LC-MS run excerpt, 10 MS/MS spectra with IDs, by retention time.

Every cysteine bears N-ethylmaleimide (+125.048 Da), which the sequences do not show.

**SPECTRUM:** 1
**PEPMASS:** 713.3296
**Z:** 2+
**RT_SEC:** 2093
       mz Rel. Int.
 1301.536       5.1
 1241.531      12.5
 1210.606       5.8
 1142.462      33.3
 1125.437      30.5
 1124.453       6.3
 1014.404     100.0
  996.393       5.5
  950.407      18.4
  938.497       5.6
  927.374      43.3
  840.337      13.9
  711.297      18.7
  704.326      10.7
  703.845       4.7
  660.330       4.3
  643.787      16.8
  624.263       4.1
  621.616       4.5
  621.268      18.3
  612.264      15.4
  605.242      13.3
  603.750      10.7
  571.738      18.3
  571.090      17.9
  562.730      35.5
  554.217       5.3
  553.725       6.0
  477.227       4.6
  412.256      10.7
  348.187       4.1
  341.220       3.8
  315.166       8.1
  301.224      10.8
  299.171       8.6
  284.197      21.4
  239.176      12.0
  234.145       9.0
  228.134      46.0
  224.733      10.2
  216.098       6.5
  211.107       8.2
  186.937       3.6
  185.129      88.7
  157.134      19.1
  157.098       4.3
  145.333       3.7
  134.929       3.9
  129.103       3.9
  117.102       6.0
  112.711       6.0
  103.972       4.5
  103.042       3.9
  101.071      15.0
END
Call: LAVQSSESM[+15.9949]ENSK [high, 99%]
Modifications: oxidation on M9
Elemental formula: C56H96N16O25S
Error: -0.5 ppm
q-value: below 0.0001
Measured neutral mass: 1424.645 Da
Fragment assignments: 101.071 imm. Q, 129.103 y1-H2O, 157.134 a2, 185.129 b2, 216.098 int QS, 228.134 int VQ, 234.145 y2, 284.197 b3, 299.171 int AVQ, 315.166 int VQS, 348.187 y3, 412.256 b4, 477.227 y4, 562.730 y10-H2O^2, 571.738 y10^2, 612.264 y11-H2O^2, 621.268 y11^2, 624.263 y5, 704.326 precursor-H2O^2, 711.297 y6, 840.337 y7, 927.374 y8, 950.407 y9-CH4SO, 996.393 y9-H2O, 1014.404 y9, 1124.453 y10-H2O, 1125.437 y10-NH3, 1142.462 y10, 1241.531 y11

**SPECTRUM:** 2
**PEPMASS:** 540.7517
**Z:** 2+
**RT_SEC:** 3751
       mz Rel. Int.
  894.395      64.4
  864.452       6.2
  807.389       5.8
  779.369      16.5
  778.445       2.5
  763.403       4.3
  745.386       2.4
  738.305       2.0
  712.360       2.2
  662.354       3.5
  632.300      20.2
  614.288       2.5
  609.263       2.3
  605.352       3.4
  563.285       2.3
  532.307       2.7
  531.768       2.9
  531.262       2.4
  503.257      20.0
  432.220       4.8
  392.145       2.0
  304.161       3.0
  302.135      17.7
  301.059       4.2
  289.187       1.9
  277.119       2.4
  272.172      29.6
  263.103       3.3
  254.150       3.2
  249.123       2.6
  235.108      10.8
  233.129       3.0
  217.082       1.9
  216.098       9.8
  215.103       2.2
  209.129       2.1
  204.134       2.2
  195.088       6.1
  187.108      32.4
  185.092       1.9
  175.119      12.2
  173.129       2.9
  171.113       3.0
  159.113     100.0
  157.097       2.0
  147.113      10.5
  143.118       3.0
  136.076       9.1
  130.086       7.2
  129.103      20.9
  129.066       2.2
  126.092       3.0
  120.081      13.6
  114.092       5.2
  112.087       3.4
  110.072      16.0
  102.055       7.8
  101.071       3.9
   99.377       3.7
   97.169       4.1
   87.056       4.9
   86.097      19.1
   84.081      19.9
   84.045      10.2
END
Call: SVDFEAQER [high, 99%]
Modifications: none
Elemental formula: C45H69N13O18
Error: +0.5 ppm
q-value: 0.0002
Measured neutral mass: 1079.489 Da
Fragment assignments: 84.045 imm. E-H2O, 101.071 imm. Q, 102.055 imm. E, 112.087 imm. R-NH3, 120.081 imm. F, 159.113 a2, 175.119 y1, 187.108 b2, 215.103 int VD, 235.108 int DF-CO, 249.123 int FE-CO, 263.103 int DF, 277.119 int FE, 302.135 b3, 304.161 y2, 392.145 int DFE, 432.220 y3, 503.257 y4, 614.288 y5-H2O, 632.300 y5, 779.369 y6, 894.395 y7

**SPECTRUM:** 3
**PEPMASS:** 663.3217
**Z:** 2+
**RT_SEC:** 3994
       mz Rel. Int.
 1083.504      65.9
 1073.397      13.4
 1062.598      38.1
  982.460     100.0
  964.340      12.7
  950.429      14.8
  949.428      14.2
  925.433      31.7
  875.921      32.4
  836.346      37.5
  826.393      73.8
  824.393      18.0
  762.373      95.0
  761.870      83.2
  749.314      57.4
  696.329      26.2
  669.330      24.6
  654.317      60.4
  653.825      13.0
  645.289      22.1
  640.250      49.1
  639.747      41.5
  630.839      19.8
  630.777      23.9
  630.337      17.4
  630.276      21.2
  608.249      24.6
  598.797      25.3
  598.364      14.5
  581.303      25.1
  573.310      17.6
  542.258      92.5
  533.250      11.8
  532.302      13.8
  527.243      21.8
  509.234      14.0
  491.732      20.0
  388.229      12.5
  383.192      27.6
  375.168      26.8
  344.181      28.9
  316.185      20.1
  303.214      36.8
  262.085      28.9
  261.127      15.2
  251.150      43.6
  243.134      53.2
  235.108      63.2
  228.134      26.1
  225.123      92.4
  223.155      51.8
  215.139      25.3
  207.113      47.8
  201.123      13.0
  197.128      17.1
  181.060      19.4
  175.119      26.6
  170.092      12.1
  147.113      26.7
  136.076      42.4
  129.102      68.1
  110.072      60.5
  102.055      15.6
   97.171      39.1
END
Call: [+42.0106]-SLTGTQDYDRK [high, 99%]
Modifications: acetylation on the N-terminus
Elemental formula: C55H88N16O22
Error: +2.2 ppm
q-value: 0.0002
Protein match: RE01432p (BcDNA:RE01432, Q9W4B6)
Measured neutral mass: 1324.629 Da
Fragment assignments: 102.055 a1, 129.102 y1-H2O, 136.076 imm. Y, 147.113 y1, 215.139 a2, 225.123 b2-H2O, 243.134 b2, 303.214 y2, 316.185 a3, 344.181 b3, 383.192 b4-H2O, 491.732 y8^2, 533.250 y9-H2O^2, 542.258 y9^2, 581.303 y4, 598.797 y10^2, 654.317 precursor-H2O^2, 696.329 y5, 824.393 y6, 925.433 y7, 982.460 y8, 1083.504 y9

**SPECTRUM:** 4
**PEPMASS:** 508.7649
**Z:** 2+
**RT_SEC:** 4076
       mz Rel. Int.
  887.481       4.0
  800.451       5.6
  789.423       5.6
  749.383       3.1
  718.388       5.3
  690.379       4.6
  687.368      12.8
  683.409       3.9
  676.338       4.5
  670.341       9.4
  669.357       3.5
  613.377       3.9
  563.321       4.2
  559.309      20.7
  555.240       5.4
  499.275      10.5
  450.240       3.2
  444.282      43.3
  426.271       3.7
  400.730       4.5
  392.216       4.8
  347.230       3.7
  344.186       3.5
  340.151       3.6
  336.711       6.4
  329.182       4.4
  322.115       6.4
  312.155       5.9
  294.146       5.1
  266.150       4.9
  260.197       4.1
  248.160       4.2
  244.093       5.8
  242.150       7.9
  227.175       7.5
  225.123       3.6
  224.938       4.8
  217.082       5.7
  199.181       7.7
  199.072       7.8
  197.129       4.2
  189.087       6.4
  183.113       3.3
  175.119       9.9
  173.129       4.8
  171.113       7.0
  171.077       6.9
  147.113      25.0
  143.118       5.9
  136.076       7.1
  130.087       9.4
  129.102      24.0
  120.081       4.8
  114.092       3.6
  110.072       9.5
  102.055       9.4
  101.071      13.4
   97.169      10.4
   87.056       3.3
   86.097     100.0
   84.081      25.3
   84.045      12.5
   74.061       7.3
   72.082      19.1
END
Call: ESLQDPSLK [high, 99%]
Modifications: none
Elemental formula: C43H73N11O17
Error: -3.3 ppm
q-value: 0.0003
Protein match: Dynactin subunit 1 (DCTN1-p150, P13496)
Measured neutral mass: 1015.515 Da
Fragment assignments: 84.045 imm. E-H2O, 84.081 imm. K-NH3, 86.097 imm. L/I, 101.071 imm. Q, 102.055 a1, 129.102 y1-H2O, 130.087 y1-NH3, 147.113 y1, 189.087 a2, 199.072 b2-H2O, 217.082 b2, 242.150 int LQ, 244.093 int QD, 260.197 y2, 312.155 b3-H2O, 329.182 int SLQ, 344.186 y6^2, 347.230 y3, 392.216 y7-NH3^2, 400.730 y7^2, 426.271 y4-H2O, 444.282 y4, 555.240 b5-H2O, 559.309 y5, 669.357 y6-H2O, 670.341 y6-NH3, 687.368 y6, 800.451 y7, 887.481 y8

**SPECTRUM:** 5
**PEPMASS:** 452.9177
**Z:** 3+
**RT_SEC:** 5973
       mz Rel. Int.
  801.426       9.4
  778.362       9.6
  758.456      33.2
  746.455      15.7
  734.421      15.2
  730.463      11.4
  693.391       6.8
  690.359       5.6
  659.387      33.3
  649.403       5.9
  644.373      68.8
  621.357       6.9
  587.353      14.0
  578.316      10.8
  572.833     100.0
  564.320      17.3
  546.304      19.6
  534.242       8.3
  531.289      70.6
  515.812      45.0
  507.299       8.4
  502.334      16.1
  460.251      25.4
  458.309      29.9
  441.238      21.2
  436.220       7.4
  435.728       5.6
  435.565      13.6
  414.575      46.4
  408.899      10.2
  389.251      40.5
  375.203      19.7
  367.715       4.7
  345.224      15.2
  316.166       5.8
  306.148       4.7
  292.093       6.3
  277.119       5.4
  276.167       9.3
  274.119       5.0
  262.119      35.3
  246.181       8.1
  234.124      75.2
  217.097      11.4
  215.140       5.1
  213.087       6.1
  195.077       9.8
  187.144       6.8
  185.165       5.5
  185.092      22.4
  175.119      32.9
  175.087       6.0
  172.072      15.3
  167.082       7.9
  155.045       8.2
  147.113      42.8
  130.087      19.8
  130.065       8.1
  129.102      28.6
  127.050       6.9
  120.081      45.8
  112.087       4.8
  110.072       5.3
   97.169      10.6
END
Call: DPNQRPFILTR [high, 99%]
Modifications: none
Elemental formula: C60H97N19O17
Error: +0.2 ppm
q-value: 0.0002
Protein match: Glucosidase II subunit alpha (GCS2alpha, Q7KMM4)
Measured neutral mass: 1355.731 Da
Fragment assignments: 112.087 imm. R-NH3, 120.081 imm. F, 175.119 y1, 185.092 a2, 195.077 b2-H2O, 213.087 b2, 276.167 y2, 306.148 b5^2, 389.251 y3, 414.575 y10^3, 502.334 y4, 507.299 y8-NH3^2, 515.812 y8^2, 564.320 y9-NH3^2, 572.833 y9^2, 621.357 y10^2, 649.403 y5, 746.455 y6

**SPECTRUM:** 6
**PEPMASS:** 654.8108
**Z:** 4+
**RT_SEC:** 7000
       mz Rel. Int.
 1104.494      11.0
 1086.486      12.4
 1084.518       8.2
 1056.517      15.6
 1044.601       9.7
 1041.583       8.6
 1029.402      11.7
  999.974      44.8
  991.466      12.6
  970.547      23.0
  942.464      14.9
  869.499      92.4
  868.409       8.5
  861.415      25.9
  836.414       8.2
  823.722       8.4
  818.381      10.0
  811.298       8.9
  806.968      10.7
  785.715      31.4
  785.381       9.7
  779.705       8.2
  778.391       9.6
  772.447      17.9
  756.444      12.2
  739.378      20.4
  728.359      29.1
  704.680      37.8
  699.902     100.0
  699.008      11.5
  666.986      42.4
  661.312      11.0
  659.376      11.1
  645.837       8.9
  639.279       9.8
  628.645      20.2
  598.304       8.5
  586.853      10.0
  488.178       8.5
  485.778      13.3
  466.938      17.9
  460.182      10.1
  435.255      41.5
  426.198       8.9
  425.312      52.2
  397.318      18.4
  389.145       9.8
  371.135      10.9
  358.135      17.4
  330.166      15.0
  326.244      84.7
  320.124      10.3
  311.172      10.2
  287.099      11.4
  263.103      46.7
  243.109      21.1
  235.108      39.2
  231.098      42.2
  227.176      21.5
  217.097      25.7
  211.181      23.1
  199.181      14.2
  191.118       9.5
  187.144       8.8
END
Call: FDGNAIDSQNHNDFATPPRPQFK [high, 99%]
Modifications: none
Elemental formula: C115H166N34O37
Error: -0.5 ppm
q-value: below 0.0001
Protein match: Protein transport protein Sec31A (Sec31, A0A0B4LEZ1)
Measured neutral mass: 2615.214 Da
Fragment assignments: 235.108 a2, 243.109 int GNA, 263.103 b2, 287.099 int DGN, 320.124 b3, 358.135 int DGNA, 435.255 y7^2, 485.778 y8^2, 488.178 b5-NH3, 628.645 y16^3, 666.986 y17^3, 704.680 y18^3, 728.359 y19^3, 772.447 y6, 785.381 y21^3, 823.722 y22^3, 869.499 y7, 942.464 y16^2, 970.547 y8, 991.466 y17-NH3^2, 999.974 y17^2, 1041.583 y9, 1056.517 y18^2

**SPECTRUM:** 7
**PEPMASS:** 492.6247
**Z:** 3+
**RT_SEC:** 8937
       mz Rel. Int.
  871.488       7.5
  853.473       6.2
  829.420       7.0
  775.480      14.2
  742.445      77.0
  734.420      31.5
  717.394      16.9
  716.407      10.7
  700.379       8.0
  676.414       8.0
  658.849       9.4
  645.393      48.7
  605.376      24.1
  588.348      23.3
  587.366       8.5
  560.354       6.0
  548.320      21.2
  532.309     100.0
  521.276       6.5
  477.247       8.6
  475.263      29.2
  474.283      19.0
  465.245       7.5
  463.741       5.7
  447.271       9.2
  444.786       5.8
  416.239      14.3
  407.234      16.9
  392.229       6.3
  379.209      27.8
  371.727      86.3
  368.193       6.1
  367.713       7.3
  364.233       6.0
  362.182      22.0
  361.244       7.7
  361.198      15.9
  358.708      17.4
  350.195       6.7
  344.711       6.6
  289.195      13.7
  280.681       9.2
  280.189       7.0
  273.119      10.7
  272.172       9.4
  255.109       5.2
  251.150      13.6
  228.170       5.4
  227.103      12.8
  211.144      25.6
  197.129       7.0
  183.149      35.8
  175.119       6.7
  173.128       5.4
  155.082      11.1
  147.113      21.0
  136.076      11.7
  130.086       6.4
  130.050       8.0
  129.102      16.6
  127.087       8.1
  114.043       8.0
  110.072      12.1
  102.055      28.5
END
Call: QLHLLEPLGNTLK [high, 99%]
Modifications: none
Elemental formula: C67H114N18O19
Error: +1.0 ppm
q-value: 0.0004
Protein match: Proteasome-associated protein ECM29 homolog (CG8858, Q9V677)
Measured neutral mass: 1474.852 Da
Fragment assignments: 102.055 imm. E, 110.072 imm. H, 129.102 y1-H2O, 130.086 y1-NH3, 147.113 y1, 183.149 int PL-CO, 211.144 int PL, 227.103 int EP, 251.150 int LH, 255.109 int GNT-H2O, 273.119 int GNT, 358.708 b6-H2O^2, 361.198 b3-H2O, 361.244 y3, 362.182 b3-NH3, 364.233 int LHL, 367.713 b6^2, 371.727 y7^2, 379.209 b3, 407.234 b7-H2O^2, 416.239 b7^2, 474.283 b4-H2O, 475.263 b4-NH3, 532.309 y5, 587.366 b5-H2O, 588.348 b5-NH3, 605.376 b5, 645.393 y6, 716.407 b6-H2O, 717.394 b6-NH3, 734.420 b6, 742.445 y7, 853.473 y8-H2O, 871.488 y8

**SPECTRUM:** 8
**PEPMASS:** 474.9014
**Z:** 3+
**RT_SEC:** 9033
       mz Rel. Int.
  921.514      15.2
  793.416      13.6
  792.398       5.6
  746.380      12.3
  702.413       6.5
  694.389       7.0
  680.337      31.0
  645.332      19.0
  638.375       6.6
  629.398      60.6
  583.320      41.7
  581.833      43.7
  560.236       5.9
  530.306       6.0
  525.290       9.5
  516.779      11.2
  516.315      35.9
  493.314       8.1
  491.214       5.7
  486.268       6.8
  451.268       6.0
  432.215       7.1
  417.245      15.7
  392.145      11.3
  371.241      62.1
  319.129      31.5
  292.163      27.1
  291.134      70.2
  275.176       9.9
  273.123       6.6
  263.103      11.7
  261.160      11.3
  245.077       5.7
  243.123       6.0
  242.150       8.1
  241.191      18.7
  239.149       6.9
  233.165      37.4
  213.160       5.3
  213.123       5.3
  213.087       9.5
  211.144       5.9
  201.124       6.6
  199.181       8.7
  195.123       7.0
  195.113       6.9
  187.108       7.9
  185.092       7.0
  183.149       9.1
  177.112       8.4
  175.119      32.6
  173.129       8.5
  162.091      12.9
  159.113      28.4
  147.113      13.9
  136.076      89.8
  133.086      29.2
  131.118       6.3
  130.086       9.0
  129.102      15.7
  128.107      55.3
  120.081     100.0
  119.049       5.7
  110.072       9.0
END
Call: SVFDEVYPDPVR [high, 99%]
Modifications: none
Elemental formula: C65H95N15O21
Error: -0.2 ppm
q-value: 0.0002
Measured neutral mass: 1421.682 Da
Fragment assignments: 120.081 imm. F, 136.076 imm. Y, 159.113 a2, 175.119 y1, 187.108 b2, 292.163 y5^2, 371.241 y3, 392.145 int FDE, 486.268 y4, 491.214 int VFDE, 560.236 b5-H2O, 583.320 y5, 746.380 y6

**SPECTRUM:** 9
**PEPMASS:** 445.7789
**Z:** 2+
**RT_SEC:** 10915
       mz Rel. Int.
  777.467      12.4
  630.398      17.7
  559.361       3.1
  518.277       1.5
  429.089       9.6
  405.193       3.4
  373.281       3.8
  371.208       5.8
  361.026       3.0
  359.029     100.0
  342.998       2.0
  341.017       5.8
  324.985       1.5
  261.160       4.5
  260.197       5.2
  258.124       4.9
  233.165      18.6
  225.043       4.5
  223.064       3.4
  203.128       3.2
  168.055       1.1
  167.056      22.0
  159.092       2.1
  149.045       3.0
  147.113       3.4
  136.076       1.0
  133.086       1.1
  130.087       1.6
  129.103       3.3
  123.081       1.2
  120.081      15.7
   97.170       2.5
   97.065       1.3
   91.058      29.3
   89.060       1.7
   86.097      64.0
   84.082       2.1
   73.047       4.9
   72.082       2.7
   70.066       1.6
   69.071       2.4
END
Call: IFAWLLK [high, 99%]
Modifications: none
Elemental formula: C47H71N9O8
Error: +0.8 ppm
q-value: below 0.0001
Protein match: LD36178p (gig, Q7K0T0)
Measured neutral mass: 889.543 Da
Fragment assignments: 84.082 imm. K-NH3, 86.097 imm. L/I, 120.081 imm. F, 129.103 y1-H2O, 130.087 y1-NH3, 147.113 y1, 159.092 imm. W, 233.165 a2, 258.124 int AW, 260.197 y2, 261.160 b2, 371.208 int AWL, 373.281 y3, 405.193 int FAW, 518.277 b4, 559.361 y4, 630.398 y5, 777.467 y6

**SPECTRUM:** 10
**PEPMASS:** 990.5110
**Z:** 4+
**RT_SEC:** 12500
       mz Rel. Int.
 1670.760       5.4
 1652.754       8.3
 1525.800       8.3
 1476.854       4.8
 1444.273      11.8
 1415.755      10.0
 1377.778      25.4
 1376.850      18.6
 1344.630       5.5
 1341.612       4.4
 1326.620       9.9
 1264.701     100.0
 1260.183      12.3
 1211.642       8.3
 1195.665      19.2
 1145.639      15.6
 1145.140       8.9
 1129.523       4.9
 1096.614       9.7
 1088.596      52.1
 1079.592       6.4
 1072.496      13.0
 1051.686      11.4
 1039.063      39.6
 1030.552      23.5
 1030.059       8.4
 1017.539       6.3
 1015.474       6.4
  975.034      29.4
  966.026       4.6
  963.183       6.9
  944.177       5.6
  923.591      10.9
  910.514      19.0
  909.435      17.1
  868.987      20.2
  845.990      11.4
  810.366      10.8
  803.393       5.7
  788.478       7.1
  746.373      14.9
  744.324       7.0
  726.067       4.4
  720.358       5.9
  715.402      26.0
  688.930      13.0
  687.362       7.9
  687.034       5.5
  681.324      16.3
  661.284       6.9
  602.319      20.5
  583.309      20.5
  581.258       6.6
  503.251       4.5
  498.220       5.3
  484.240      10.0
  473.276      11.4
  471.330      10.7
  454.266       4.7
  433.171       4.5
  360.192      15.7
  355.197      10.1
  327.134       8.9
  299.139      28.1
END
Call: YYPSAVEVYGPDVETIVQEEDAQPLDKPLIEPVKK [high, 99%]
Modifications: none
Elemental formula: C181H280N40O59
Error: +0.2 ppm
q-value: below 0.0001
Measured neutral mass: 3958.015 Da
Fragment assignments: 299.139 a2, 327.134 b2, 355.197 int PSAV, 433.171 int YGPD, 454.266 int PLDK, 471.330 y4, 484.240 int PSAVE, 583.309 int PSAVEV, 681.324 b6, 688.930 y12^2, 726.067 y19^3, 788.478 y14^2, 810.366 b7, 845.990 y15^2, 909.435 b8, 910.514 y16^2, 923.591 y8, 944.177 y25^3, 963.183 y26^3, 966.026 y17-H2O^2, 975.034 y17^2, 1017.539 y27^3, 1030.059 y18-H2O^2, 1030.552 y18-NH3^2, 1039.063 y18^2, 1051.686 y9, 1072.496 b9, 1079.592 y19-H2O^2, 1088.596 y19^2, 1129.523 b10, 1145.140 y20^2, 1145.639 y20^2+i, 1195.665 y21^2, 1211.642 y33^3, 1260.183 y22^2, 1341.612 b12, 1376.850 y12, 1415.755 y25^2, 1444.273 y26^2, 1525.800 y27^2, 1652.754 b15-H2O, 1670.760 b15

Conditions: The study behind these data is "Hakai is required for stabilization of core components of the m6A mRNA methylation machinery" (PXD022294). This one is from Drosophila melanogaster. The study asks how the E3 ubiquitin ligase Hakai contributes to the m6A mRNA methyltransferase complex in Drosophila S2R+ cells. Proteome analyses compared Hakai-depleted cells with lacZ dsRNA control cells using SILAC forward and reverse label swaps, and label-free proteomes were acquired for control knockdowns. Sample conditions: strain: S2R+; material: cells; genotype: control knockdown (lacZ dsRNA). Protease for the digest: trypsin. Which instrument and fragmentation? Q Exactive Plus and HCD.